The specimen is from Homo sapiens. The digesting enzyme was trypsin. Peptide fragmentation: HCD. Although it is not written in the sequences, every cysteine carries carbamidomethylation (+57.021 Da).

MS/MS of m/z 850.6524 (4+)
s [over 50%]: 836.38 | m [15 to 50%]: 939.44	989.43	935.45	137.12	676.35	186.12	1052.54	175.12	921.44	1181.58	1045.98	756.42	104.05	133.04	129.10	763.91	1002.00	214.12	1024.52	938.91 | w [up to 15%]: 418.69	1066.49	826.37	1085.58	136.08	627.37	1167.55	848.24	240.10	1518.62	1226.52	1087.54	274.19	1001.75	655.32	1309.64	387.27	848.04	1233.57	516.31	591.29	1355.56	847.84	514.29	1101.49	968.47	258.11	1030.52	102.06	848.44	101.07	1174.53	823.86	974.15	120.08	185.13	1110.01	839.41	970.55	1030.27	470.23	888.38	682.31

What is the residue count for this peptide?
The peptide is 28 residues long.

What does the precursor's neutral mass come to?
3398.580 Da = 4 × (m/z − 1.00728).

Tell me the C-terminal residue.
Residue: arginine (R).

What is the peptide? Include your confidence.
NVETHTGSLIEQLTTEKYECMVCCELVR
Probability: 99%

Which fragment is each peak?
{"y6": 836.38, "y15++": 989.43, "y7": 935.45, "y5": 676.35, "a2": 186.12, "b10": 1052.54, "y1": 175.12, "b9-H2O": 921.44, "b11": 1181.58, "y16++": 1045.98, "imm. M": 104.05, "imm. C(cam)": 133.04, "b2": 214.12, "y14++": 938.91, "y6++": 418.69, "y8": 1066.49, "b8": 826.37, "imm. Y": 136.08, "b20++": 1167.55, "internal EQ-H2O": 240.10, "y11": 1518.62, "y9": 1226.52, "b19++": 1087.54, "y2": 274.19, "b12++": 655.32, "b12": 1309.64, "y3": 387.27, "y4": 516.31, "b11++": 591.29, "y10": 1355.56, "y17-NH3++": 1101.49, "internal EQ": 258.11, "imm. E": 102.06, "imm. Q": 101.07, "y18++": 1174.53, "y12++": 823.86, "y17++": 1110.01, "b9++": 470.23, "y13++": 888.38, "b6": 682.31}

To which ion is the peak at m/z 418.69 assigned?
Ion y6++ is the peak at m/z 418.69: the last 6 residues (CCELVR), charge 2+.

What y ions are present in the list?
y1, y2, y3, y4, y5, y6, y7, y8, y9, y10, y11, y12, y13, y14, y15, y16, y17 and y18.